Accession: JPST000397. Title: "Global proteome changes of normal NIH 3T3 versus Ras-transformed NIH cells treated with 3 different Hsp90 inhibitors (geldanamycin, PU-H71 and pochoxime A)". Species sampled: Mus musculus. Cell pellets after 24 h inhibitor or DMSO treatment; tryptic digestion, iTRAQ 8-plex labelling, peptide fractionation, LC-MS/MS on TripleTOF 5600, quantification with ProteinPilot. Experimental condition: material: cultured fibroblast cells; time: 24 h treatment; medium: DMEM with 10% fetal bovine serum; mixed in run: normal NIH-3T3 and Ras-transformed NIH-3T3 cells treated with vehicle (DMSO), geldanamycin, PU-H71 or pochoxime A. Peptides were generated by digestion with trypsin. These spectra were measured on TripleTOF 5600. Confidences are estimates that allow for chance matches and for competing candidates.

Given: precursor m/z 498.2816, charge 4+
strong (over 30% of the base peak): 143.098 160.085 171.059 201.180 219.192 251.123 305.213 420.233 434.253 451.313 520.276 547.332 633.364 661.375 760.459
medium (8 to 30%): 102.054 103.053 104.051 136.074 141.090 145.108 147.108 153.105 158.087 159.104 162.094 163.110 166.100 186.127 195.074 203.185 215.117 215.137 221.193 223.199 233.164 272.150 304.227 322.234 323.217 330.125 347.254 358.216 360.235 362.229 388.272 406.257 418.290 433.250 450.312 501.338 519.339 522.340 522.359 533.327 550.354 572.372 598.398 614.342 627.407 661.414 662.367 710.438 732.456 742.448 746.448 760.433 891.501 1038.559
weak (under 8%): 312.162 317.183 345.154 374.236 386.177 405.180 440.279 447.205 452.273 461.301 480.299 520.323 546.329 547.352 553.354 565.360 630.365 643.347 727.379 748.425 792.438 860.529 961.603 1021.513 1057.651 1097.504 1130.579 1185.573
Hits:
- (+304.21)-ELNVMFIETSAK(+304.21) 99%
Modified residues: an iTRAQ 8-plex tag on the N-terminus and an iTRAQ 8-plex tag on K12; Theoretical neutral mass: 1989.1066 Da; Mass error: -4.7 ppm; From protein: Ras-related protein Rab-6A (Rab6a, P35279); Residues: 147-158; Order not fixed by the main ion series: I7-E8, T9-S10
Marked peaks:
m/z 102.054: immonium E
m/z 104.051: immonium M
m/z 305.213: cleaved tag
m/z 406.257: a1
m/z 434.253: b1
m/z 451.313: y1
m/z 519.339: a2
m/z 522.359: y2
m/z 547.332: b2
m/z 661.375: b3
m/z 710.438: y4
m/z 732.456: a4
m/z 742.448: b4-H2O
m/z 760.459: b4
m/z 891.501: b5
m/z 1021.513: b6-NH3
m/z 1038.559: b6